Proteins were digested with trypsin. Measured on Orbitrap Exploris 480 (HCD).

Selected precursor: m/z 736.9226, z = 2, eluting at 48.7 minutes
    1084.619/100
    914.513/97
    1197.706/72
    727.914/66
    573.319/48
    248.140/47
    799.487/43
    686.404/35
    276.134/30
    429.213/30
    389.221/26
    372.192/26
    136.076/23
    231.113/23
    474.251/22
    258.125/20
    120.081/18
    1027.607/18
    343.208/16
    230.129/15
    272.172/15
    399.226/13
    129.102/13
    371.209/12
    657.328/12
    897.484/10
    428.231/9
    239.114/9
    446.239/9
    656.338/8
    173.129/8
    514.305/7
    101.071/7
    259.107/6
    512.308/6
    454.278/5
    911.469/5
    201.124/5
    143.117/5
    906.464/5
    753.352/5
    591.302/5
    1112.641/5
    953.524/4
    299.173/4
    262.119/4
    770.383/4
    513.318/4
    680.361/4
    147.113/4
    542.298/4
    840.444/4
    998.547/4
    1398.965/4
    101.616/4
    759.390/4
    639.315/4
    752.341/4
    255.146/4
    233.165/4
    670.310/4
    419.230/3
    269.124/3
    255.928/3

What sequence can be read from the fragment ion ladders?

The precursor ion (m/z 736.9226, charge 2+) has a neutral mass of 1471.831 Da.

y ladder, read from the C-terminal end, beginning with water plus a proton (19.018):
y2 272.172: +253.154 = possibly P + R (order not shown)
y3 343.208: +71.036 = A
y4 474.251: +131.043 = M
y5 573.319: +99.068 = V
y6 686.404: +113.085 = L/I
y7 799.487: +113.083 = L/I
y8 914.513: +115.026 = D
y9 1027.607: +113.094 = L/I
y10 1084.619: +57.012 = G
y11 1197.706: +113.087 = L/I
Between the last y ion and the whole peptide (MH+): 275.13 = possibly F + Q, or K + M(+15.99) (order not shown)

b ions in order from the N-terminus, measured from a proton (1.007):
b2 276.134: +275.127 = possibly F + Q, or K + M(+15.99) (order not shown)
b3 389.221: +113.087 = L/I
b4 446.239: +57.018 = G

These singly charged ions give only part of the sequence: [275.127]LGLDLLVMA[253.154]. Read L as L or I.

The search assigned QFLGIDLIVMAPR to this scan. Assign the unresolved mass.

Gap 275.127 -> QF (275.127)
Gap 253.154 -> PR (253.154)
The peptide's calculated mass is 1471.822 Da.

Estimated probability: 99%
Peaks accounted for: 101.071: a1, 120.081: imm(F), 248.140: a2, 255.146: y2-NH3, 258.125: b2-H2O, 259.107: b2-NH3, 272.172: y2, 276.134: b2, 343.208: y3, 371.209: b3-H2O, 372.192: b3-NH3, 389.221: b3, 399.226: LGID internal, 428.231: b4-H2O, 429.213: b4-NH3, 446.239: b4, 474.251: y4, 514.305: y9^2, 542.298: b5-NH3, 573.319: y5, 656.338: b6-H2O, 657.328: b6-NH3, 686.404: y6, 727.914: precursor-H2O^2, 799.487: y7, 897.484: y8-NH3, 914.513: y8, 1027.607: y9, 1084.619: y10, 1197.706: y11